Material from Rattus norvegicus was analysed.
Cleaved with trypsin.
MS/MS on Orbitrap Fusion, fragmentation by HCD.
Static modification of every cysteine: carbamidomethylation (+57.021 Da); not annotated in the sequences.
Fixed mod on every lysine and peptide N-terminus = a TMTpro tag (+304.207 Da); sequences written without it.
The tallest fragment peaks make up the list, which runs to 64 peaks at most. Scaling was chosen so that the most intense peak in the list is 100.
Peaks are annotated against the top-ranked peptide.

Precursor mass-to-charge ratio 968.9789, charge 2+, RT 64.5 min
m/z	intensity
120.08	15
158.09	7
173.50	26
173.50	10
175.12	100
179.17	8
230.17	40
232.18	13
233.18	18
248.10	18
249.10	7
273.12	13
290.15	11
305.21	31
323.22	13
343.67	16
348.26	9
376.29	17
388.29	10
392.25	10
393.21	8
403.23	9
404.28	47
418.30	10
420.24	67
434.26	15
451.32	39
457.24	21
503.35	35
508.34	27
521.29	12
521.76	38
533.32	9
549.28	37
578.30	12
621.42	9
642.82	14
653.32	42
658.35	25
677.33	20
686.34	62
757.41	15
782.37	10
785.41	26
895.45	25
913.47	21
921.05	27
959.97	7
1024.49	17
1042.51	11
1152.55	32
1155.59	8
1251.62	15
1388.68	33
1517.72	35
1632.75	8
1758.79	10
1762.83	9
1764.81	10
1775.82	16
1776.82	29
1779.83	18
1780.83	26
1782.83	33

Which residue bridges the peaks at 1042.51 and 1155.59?
The peaks are 113.08 apart, matching leucine or isoleucine (L/I) with residue mass 113.08.

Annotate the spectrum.
158.09 (y1-NH3), 175.12 (y1), 273.12 (y2-NH3), 290.15 (y2), 305.21 (tag ion), 392.25 (a1), 403.23 (y3), 420.24 (b1), 521.29 (a2), 521.76 (b6++), 549.28 (b2), 578.30 (b7++), 642.82 (b8++), 653.32 (y5), 658.35 (a3), 677.33 (b9-H2O++), 686.34 (b3), 757.41 (a4), 782.37 (y6), 785.41 (b4), 895.45 (y7), 913.47 (b5), 959.97 (prec-H2O++), 1024.49 (y8), 1042.51 (b6), 1152.55 (y9), 1155.59 (b7), 1251.62 (y10), 1388.68 (y11), 1517.72 (y12), 1762.83 (b12)

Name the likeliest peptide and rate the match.
DEHVQELESYIDR (confident, 99%)

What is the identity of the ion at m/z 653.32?
The ion y5 accounts for m/z 653.32: the last 5 residues (SYIDR), charge 1+.